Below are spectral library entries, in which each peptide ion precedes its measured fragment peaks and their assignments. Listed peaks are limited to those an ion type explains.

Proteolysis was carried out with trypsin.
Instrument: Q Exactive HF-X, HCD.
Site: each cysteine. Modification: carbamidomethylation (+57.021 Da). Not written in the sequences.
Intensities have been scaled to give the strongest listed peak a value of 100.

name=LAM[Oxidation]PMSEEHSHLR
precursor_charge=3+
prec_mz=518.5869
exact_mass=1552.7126
#1 994.478|24.7 [y8]
#2 778.403|9.6 [y6]
#3 685.311|13.1 [y11++]
#4 653.312|15.4 [y11-CH4SO++]
#5 649.359|15.6 [y5]
#6 611.794|100.0 [y10++]
#7 602.788|13.2 [y10-H2O++]
#8 563.266|17.8 [y9++]
#9 512.303|15.1 [y4]
#10 497.747|21.7 [y8++]
#11 425.268|8.9 [y3]
#12 332.169|8.3 [b3]
#13 185.131|52.9 [b2]
#14 175.122|30.4 [y1]
#15 157.136|68.9 [a2]
#16 110.073|18.0 [immonium H]
#17 104.055|16.6 [immonium M]
//
Confidence: confident

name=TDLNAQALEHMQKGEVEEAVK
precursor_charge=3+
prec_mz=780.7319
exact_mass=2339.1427
#1 1062.558|27.2 [y19++]
#2 1054.047|10.0 [y19-NH3++]
#3 1006.016|78.3 [y18++]
#4 988.541|12.6 [y9]
#5 948.993|73.4 [y17++]
#6 913.472|43.1 [y16++]
#7 904.960|44.0 [y16-NH3++]
#8 904.473|13.9 [y16-H2O++]
#9 860.448|30.6 [y8]
#10 849.443|64.9 [y15++]
#11 813.922|28.3 [y14++]
#12 775.060|27.5 [precursor-NH3+++]
#13 769.384|10.9 [b14++]
#14 757.380|20.3 [y13++]
#15 708.709|22.1 [y19+++]
#16 692.859|21.8 [y12++]
#17 674.387|9.7 [y6]
#18 671.013|11.9 [y18+++]
#19 515.254|22.3 [b5]
#20 498.226|10.0 [b5-NH3]
#21 446.270|11.2 [y4]
#22 444.216|19.9 [b4]
#23 427.190|7.8 [b4-NH3]
#24 343.167|8.7 [int DLN]
#25 330.171|30.7 [b3]
#26 317.223|16.5 [y3]
#27 312.161|10.0 [b3-H2O]
#28 299.176|9.7 [int LNA]
#29 246.185|11.0 [y2]
#30 229.122|8.0 [int DL]
#31 228.137|23.1 [int LN]
#32 217.085|100.0 [b2]
#33 201.127|30.9 [int DL-CO]
#34 189.090|30.8 [a2]
#35 147.115|31.3 [y1]
#36 130.088|11.5 [y1-NH3]
#37 129.104|23.2 [y1-H2O]
#38 101.073|8.6 [immonium Q]
//
Confidence: confident

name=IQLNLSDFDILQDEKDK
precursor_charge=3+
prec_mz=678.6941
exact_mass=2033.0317
#1 1452.702|8.2 [y12]
#2 1365.681|5.5 [y11]
#3 1250.639|5.5 [y10]
#4 1103.571|7.4 [y9]
#5 988.548|6.8 [y8]
#6 952.482|7.3 [y16-NH3++]
#7 896.964|20.2 [y15++]
#8 875.459|17.0 [y7]
#9 840.421|10.0 [y14++]
#10 783.398|7.2 [y13++]
#11 762.374|10.0 [y6]
#12 745.350|4.1 [y6-NH3]
#13 726.856|12.0 [y12++]
#14 669.400|4.6 [b6]
#15 634.312|8.7 [y5]
#16 519.285|5.4 [y4]
#17 469.284|3.6 [b4]
#18 465.168|4.0 [int SDFD]
#19 390.240|3.9 [y3]
#20 355.238|4.7 [b3]
#21 341.222|4.8 [int LNL]
#22 262.143|4.3 [y2]
#23 242.153|100.0 [b2]
#24 228.138|22.9 [int LN]
#25 225.126|29.0 [b2-NH3]
#26 214.158|9.2 [a2]
#27 201.126|7.4 [int LS]
#28 200.142|10.3 [int LN-CO]
#29 173.131|5.4 [int LS-CO]
#30 147.115|5.9 [y1]
#31 129.104|6.8 [y1-H2O]
#32 120.083|11.5 [immonium F]
#33 101.073|3.8 [immonium Q]
//
Confidence: confident

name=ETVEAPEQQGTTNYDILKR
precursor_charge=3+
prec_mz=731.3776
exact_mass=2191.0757
#1 1308.713|8.2 [y11]
#2 1291.689|2.7 [y11-NH3]
#3 1180.648|18.1 [y10]
#4 1123.623|4.2 [y9]
#5 1022.578|7.5 [y8]
#6 981.511|9.2 [y17++]
#7 931.980|16.7 [y16++]
#8 922.973|9.6 [y16-H2O++]
#9 921.532|5.1 [y7]
#10 867.457|36.9 [y15++]
#11 858.951|4.9 [y15-NH3++]
#12 858.451|2.5 [y15-H2O++]
#13 831.938|100.0 [y14++]
#14 823.428|15.0 [y14-NH3++]
#15 822.933|6.8 [y14-H2O++]
#16 807.481|4.3 [y6]
#17 783.409|5.9 [y13++]
#18 774.404|2.8 [y13-H2O++]
#19 718.888|7.9 [y12++]
#20 710.377|11.9 [y12-NH3++]
#21 709.884|5.1 [y12-H2O++]
#22 646.345|3.6 [y11-NH3++]
#23 644.418|4.9 [y5]
#24 590.828|3.6 [y10++]
#25 530.257|2.4 [b5]
#26 529.390|10.2 [y4]
#27 512.238|4.6 [b5-H2O]
#28 483.227|7.4 [int PEQQ]
#29 459.217|4.5 [b4]
#30 441.204|17.7 [b4-H2O]
#31 416.304|6.2 [y3]
#32 355.166|12.9 [int PEQ]
#33 330.172|5.6 [b3]
#34 312.160|25.1 [b3-H2O]
#35 303.219|4.2 [y2]
#36 300.160|9.6 [int VEA]
#37 257.128|4.3 [int QQ]
#38 231.101|12.9 [b2]
#39 229.122|21.7 [int VE]
#40 227.106|8.2 [int PE]
#41 213.090|23.6 [b2-H2O]
#42 203.105|10.3 [a2]
#43 201.126|6.4 [int TV]
#44 201.091|2.9 [int EA]
#45 199.111|2.4 [int PE-CO]
#46 175.122|12.0 [y1]
#47 173.131|5.2 [int TV-CO]
#48 102.057|6.5 [a1]
//
Confidence: confident

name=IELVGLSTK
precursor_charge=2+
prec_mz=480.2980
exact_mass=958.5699
#1 846.509|42.8 [y8]
#2 828.495|7.8 [y8-H2O]
#3 717.461|73.0 [y7]
#4 699.443|3.3 [y7-H2O]
#5 604.376|34.2 [y6]
#6 505.305|41.7 [y5]
#7 448.282|4.7 [y4]
#8 357.220|3.0 [int VGLS]
#9 356.223|11.0 [b3]
#10 335.197|17.8 [y3]
#11 317.187|2.9 [y3-H2O]
#12 270.185|4.6 [int LVG]
#13 248.164|6.1 [y2]
#14 243.137|81.8 [b2]
#15 215.142|100.0 [a2]
#16 213.163|3.3 [int LV]
#17 189.090|3.0 [int ST]
#18 185.168|9.1 [int LV-CO]
#19 171.116|2.3 [int GL]
#20 171.079|2.4 [int ST-H2O]
#21 161.094|2.9 [int ST-CO]
#22 147.115|12.7 [y1]
#23 130.088|4.3 [y1-NH3]
#24 129.104|7.8 [y1-H2O]
#25 102.057|4.1 [immonium E]
//
Confidence: confident

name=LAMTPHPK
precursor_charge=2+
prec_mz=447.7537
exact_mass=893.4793
#1 781.416|63.1 [y7]
#2 763.404|6.1 [y7-H2O]
#3 710.373|100.0 [y6]
#4 692.357|18.0 [y6-H2O]
#5 579.334|26.6 [y5]
#6 478.285|51.2 [y4]
#7 381.226|17.6 [y3]
#8 355.689|6.0 [y6++]
#9 336.170|6.2 [int TPH]
#10 244.169|45.8 [y2]
#11 235.123|37.7 [int PH]
#12 233.097|11.3 [int MT]
#13 226.157|7.4 [y2-H2O]
#14 207.127|7.9 [int PH-CO]
#15 205.102|7.7 [int MT-CO]
#16 185.131|78.7 [b2]
#17 157.136|97.7 [a2]
#18 147.114|16.3 [y1]
#19 130.088|8.9 [y1-NH3]
#20 129.104|75.4 [y1-H2O]
#21 110.073|24.5 [immonium H]
#22 104.055|24.6 [immonium M]
//
Confidence: confident